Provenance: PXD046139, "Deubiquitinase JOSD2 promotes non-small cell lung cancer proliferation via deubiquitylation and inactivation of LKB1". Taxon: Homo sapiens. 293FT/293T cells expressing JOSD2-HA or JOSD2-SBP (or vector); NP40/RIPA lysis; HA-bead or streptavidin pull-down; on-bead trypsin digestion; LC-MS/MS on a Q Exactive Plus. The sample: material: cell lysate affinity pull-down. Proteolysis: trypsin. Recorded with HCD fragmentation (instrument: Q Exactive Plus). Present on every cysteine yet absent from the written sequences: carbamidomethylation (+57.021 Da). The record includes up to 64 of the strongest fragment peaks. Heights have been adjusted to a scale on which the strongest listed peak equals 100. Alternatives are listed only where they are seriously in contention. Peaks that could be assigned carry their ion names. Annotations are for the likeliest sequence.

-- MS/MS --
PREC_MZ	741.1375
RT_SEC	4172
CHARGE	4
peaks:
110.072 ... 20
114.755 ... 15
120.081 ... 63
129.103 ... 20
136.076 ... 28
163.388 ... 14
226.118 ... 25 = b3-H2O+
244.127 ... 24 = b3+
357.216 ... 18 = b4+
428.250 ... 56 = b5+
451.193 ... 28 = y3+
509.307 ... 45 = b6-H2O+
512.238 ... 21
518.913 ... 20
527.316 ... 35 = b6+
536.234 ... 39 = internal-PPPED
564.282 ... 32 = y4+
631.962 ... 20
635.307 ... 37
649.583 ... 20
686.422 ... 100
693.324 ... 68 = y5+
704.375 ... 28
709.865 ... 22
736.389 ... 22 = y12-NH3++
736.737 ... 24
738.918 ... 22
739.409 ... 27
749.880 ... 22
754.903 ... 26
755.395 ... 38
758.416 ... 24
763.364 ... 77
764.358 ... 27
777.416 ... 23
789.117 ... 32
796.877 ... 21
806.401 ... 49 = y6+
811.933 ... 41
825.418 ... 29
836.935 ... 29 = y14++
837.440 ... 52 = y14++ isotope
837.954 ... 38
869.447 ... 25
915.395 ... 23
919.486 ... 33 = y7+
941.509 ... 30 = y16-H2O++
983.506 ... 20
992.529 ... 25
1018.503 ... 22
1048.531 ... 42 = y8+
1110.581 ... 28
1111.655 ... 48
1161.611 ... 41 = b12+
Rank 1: AATLAVPPPEDVQPSAQQLELLELEM[Oxidation]R
How sure: high, 90%
Not ruled out: none found
PTMs: oxidation on M26; Chemical formula: C129H213N33O44S; Theoretical neutral mass: 2960.5165 Da; Intensity explained: 38%; Bond coverage: 12 of 26; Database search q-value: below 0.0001; Source protein: Caspase activity and apoptosis inhibitor 1 (CAAP1, Q9H8G2); Position in protein: 318-344; Neutral mass: 2960.521 Da; Stretches of unproven order: A1-T3, P7-V12, P14-L19, E25-R27